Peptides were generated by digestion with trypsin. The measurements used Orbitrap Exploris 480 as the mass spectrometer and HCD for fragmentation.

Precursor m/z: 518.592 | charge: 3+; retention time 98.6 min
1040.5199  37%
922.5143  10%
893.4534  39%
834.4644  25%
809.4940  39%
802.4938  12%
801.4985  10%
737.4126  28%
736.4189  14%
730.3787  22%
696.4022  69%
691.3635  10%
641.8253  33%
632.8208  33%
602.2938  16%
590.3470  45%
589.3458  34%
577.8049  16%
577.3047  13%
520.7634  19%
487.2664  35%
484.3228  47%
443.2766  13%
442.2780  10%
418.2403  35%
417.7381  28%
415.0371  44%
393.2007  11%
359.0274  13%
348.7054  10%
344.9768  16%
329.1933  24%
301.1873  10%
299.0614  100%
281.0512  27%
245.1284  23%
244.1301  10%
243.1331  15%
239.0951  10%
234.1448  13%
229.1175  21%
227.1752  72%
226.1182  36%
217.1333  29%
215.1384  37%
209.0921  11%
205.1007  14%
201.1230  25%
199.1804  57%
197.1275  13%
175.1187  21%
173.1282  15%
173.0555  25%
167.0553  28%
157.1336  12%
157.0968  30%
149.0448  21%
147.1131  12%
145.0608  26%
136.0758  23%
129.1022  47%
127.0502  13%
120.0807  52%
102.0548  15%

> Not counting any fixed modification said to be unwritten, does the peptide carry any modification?
No modifications to list.

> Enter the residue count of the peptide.
Its length is 13 residues.

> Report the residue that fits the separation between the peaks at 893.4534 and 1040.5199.
The gap comes to 147.0665. The residue that fits is phenylalanine (F), residue mass 147.0684.

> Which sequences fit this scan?
DGVEIFYKDWGPK
Probability correct: 0.99
Close rivals: nothing close

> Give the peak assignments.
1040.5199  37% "y8"
922.5143  10% "unknown"
893.4534  39% "y7"
834.4644  25% "unknown"
809.4940  39% "unknown"
802.4938  12% "unknown"
801.4985  10% "unknown"
737.4126  28% "unknown"
736.4189  14% "unknown"
730.3787  22% "unknown"
696.4022  69% "unknown"
691.3635  10% "y11^2"
641.8253  33% "y10^2"
632.8208  33% "y10-18^2"
602.2938  16% "y5"
590.3470  45% "unknown"
589.3458  34% "unknown"
577.8049  16% "y9^2 13C"
577.3047  13% "y9^2"
520.7634  19% "y8^2"
487.2664  35% "y4"
484.3228  47% "unknown"
443.2766  13% "unknown"
442.2780  10% "unknown"
418.2403  35% "unknown"
417.7381  28% "unknown"
415.0371  44% "unknown"
393.2007  11% "unknown"
359.0274  13% "unknown"
348.7054  10% "unknown"
344.9768  16% "unknown"
329.1933  24% "unknown"
301.1873  10% "y3"
299.0614  100% "unknown"
281.0512  27% "unknown"
245.1284  23% "unknown"
244.1301  10% "a3"
243.1331  15% "unknown"
239.0951  10% "unknown"
234.1448  13% "unknown"
229.1175  21% "unknown"
227.1752  72% "unknown"
226.1182  36% "unknown"
217.1333  29% "unknown"
215.1384  37% "unknown"
209.0921  11% "unknown"
205.1007  14% "unknown"
201.1230  25% "unknown"
199.1804  57% "unknown"
197.1275  13% "unknown"
175.1187  21% "unknown"
173.1282  15% "unknown"
173.0555  25% "b2"
167.0553  28% "unknown"
157.1336  12% "unknown"
157.0968  30% "unknown"
149.0448  21% "unknown"
147.1131  12% "y1"
145.0608  26% "a2"
136.0758  23% "imm. Y"
129.1022  47% "y1-18"
127.0502  13% "unknown"
120.0807  52% "imm. F"
102.0548  15% "imm. E"

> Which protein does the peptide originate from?
Chloroperoxidase (cpO, Q1M414, Rhizobium johnstonii), residues 8 to 20 (not unique: other genes encoding it, 20).

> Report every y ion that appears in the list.
y1, y3, y4, y5, y7, y8, y9, y10 and y11.

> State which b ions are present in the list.
b2.

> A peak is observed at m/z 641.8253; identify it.
You are looking at y10^2 at m/z 641.8253, which corresponds to the last 10 residues (EIFYKDWGPK), charge 2+.